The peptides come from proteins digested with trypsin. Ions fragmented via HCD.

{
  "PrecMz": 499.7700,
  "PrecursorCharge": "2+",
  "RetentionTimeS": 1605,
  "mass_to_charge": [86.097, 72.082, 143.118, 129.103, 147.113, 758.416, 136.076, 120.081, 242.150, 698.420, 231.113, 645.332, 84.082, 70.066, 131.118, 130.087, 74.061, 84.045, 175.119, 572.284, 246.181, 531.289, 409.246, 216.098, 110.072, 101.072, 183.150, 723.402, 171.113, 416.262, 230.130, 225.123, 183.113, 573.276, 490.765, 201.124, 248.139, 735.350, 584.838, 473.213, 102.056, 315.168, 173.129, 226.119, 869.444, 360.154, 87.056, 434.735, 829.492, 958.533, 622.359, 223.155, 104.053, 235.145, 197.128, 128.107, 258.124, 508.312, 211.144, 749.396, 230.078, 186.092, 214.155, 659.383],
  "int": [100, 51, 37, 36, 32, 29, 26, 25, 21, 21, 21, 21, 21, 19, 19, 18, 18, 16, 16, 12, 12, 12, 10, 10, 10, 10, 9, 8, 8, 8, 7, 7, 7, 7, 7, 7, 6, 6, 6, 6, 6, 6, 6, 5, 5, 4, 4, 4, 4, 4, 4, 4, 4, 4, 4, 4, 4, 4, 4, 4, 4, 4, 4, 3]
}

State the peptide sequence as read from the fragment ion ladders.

A neutral mass of 997.525 Da follows from the precursor at m/z 499.7700 with charge 2+.

y series, C-terminal residue first, counted from water plus a proton (19.018):
y1 147.113: +128.095 = K
y2 246.181: +99.068 = V
y3 409.246: +163.065 = Y
y4 508.312: +99.066 = V
y5 622.359: +114.047 = N
y6 723.402: +101.043 = T
Gap from the last y ion to MH+: 275.13 = a gap consistent with F + Q, or K + M(+15.99)

Result: {275.13}TNVYVK, incomplete where a mass is shown.

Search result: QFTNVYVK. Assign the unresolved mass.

QF accounts for the 275.13 gap (calc. 275.127).
Peptide mass: 997.523 Da (calculated).

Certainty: 99%
Marked peaks: 72.082 is V immonium | 74.061 is T immonium | 84.045 is Q-17 immonium | 84.082 is K-17 immonium | 87.056 is N immonium | 101.072 is a1 | 120.081 is F immonium | 129.103 is y1-18 | 130.087 is y1-17 | 136.076 is Y immonium | 147.113 is y1 | 246.181 is y2 | 248.139 is a2 | 258.124 is b2-18 | 315.168 is int TNV | 360.154 is b3-17 | 409.246 is y3 | 473.213 is b4-18 | 490.765 is parent-18^2 | 508.312 is y4 | 572.284 is b5-18 | 622.359 is y5 | 723.402 is y6 | 735.350 is b6-18
Likely also present: LQIGGDIQR [z=2] - 175.119 is y1 | 242.150 is b2 | 416.262 is y3 | 531.289 is y4 | 645.332 is y6 | 758.416 is y7